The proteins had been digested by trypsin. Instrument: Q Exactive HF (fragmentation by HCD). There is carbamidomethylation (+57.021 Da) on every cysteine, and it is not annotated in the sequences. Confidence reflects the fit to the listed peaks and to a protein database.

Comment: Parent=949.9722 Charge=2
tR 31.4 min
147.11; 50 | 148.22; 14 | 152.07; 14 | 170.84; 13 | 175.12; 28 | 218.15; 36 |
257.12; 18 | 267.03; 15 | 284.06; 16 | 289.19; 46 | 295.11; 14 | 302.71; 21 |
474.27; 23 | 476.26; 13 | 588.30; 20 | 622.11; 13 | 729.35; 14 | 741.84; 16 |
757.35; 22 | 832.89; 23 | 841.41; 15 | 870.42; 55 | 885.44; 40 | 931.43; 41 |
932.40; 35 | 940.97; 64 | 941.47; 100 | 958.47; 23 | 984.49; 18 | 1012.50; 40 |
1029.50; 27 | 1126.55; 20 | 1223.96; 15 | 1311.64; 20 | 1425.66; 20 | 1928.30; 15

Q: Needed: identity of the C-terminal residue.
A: K, lysine.

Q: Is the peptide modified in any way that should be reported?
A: No, nothing to report.

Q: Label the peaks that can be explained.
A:
y1: 147.11
y2: 218.15
int. AAN: 257.12
y3: 289.19
y5: 474.27
y6: 588.30
a6: 729.35
b14++: 741.84
b6: 757.35
b16-NH3++: 832.89
b16++: 841.41
b7: 870.42
y17++: 885.44
parent-H2O++: 940.97
b8: 941.47
y10: 958.47
b9: 1012.50
y11: 1029.50
b10: 1126.55
b12: 1311.64
b13: 1425.66

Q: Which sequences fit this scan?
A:
  EERDQVLAANNANGQAAK (99%)

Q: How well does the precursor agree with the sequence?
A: Error +3.0 ppm vs. calculated m/z 949.9694.

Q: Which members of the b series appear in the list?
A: b6, b7, b8, b9, b10, b12, b13, b14 and b16.